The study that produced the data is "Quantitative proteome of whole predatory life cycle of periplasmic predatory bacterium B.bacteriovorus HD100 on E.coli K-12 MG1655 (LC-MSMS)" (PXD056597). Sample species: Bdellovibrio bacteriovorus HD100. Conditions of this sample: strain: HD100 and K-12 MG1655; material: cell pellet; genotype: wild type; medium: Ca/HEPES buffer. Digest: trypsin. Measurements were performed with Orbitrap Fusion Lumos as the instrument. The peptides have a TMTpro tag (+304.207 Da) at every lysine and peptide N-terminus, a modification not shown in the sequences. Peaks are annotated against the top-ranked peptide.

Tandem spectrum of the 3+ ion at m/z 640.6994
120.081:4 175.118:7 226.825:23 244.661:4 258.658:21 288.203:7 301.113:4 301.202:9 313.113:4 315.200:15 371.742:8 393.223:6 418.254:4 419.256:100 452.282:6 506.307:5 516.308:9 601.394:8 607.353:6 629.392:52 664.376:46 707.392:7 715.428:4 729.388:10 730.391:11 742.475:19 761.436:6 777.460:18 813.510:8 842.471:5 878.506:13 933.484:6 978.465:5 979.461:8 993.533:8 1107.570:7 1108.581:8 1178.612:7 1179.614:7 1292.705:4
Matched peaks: F immonium 120.081 | y1 175.118 | internal AND 301.113 | y3 393.223 | b1 419.256 | y4 506.307 | b2 516.308 | a3 601.394 | y5 607.353 | b3 629.392 | y6 664.376 | b4 742.475 | y7 777.460 | b5 813.510 | y8 878.506 | y9 993.533 | y10 1107.570 | y10 M+1 1108.581 | y11 1178.612 | y11 M+1 1179.614
Suggested sequence: NPLLANDTIGTLAFR
Confidence in the match: confident
Calculated monoisotopic mass: 1919.0801 Da; Explained intensity: 67%; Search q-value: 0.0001; Protein's organism: Bdellovibrio bacteriovorus; Residues whose order the peaks leave open: A13-F14